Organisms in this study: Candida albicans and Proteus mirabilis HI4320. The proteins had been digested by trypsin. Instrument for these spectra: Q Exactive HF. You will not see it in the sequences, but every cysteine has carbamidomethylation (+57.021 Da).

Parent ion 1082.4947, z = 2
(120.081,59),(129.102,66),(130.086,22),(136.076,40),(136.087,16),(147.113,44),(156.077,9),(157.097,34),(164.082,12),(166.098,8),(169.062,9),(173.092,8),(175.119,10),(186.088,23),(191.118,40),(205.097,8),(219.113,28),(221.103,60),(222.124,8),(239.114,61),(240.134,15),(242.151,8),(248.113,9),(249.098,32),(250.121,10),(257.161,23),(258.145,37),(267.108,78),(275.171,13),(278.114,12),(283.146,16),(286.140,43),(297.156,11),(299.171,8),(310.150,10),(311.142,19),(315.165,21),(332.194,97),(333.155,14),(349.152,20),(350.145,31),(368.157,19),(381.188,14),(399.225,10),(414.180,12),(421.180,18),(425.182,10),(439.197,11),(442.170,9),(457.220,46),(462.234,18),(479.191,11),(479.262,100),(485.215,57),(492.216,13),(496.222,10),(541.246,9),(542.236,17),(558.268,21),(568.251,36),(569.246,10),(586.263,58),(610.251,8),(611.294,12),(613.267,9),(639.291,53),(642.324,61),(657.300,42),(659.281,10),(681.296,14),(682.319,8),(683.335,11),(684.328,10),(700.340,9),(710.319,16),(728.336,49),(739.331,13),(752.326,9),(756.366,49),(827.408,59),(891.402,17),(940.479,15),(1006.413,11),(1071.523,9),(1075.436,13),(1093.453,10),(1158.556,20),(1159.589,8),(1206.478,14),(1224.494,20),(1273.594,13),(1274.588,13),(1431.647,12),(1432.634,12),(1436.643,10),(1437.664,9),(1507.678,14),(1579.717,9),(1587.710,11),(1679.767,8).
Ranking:
  AFEHTAAYDSMIANYFGQK - very high, 99%
Mods: none
Molecular formula: C98H138N24O30S
Theoretical neutral mass: 2162.9731 Da
Precursor mass error: +0.8 ppm
Explained intensity: 79%
Cleavages seen: 16 of 18
Protein: Bifunctional purine biosynthesis protein PurH (purH, B4EYT2)
Measured neutral mass: 2162.975 Da
Order not fixed by the main ion series: A1-F2, E3-H4
Peak assignments:
imm F 120.081
y1-H2O 129.102
y1-NH3 130.086
imm Y 136.076
y1 147.113
int. TA 173.092
int. AN 186.088
a2 191.118
int. FG 205.097
b2 219.113
int. HT-H2O 221.103
int. HT 239.114
int. EH-H2O 249.098
int. NY-CO 250.121
y2-H2O 257.161
y2-NH3 258.145
int. EH 267.108
y2 275.171
int. NY 278.114
int. IAN 299.171
int. HTA 310.150
y3-NH3 315.165
y3 332.194
int. FGQ 333.155
int. ANY 349.152
int. EHT-H2O 350.145
int. EHT 368.157
int. HTAA 381.188
int. FEH 414.180
int. NYF 425.182
a4 457.220
y4-NH3 462.234
y4 479.262
b4 485.215
int. ANYF 496.222
a5 558.268
b5-H2O 568.251
b5 586.263
b6-H2O 639.291
y5 642.324
b6 657.300
a7 700.340
b7-H2O 710.319
b7 728.336
y6-NH3 739.331
y6 756.366
y7 827.408
b8 891.402
y8 940.479
b9 1006.413
y9 1071.523
b10-H2O 1075.436
b10 1093.453
y10 1158.556
b11-H2O 1206.478
b11 1224.494
y11 1273.594
y11 M+1 1274.588
y12 1436.643
y13 1507.678
y15 1679.767